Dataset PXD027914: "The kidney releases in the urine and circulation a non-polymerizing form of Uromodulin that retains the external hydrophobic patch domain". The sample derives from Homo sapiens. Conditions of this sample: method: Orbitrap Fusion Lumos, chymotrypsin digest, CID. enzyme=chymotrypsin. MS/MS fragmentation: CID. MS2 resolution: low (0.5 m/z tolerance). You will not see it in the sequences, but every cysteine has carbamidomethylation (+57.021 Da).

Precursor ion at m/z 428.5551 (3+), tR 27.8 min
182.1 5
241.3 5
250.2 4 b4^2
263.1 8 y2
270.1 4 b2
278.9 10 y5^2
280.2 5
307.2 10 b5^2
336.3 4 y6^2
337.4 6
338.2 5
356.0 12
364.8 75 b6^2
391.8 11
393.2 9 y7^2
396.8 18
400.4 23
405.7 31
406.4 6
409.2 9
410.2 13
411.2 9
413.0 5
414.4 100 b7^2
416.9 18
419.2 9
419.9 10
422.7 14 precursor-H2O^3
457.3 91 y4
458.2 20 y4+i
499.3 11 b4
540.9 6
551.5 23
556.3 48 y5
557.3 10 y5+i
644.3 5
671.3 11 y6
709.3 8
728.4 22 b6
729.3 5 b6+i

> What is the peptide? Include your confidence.
RLTQNDVGHPF
Match probability: 99%

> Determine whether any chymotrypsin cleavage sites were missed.
The missed-cleavage count is 1, with no cut after L2.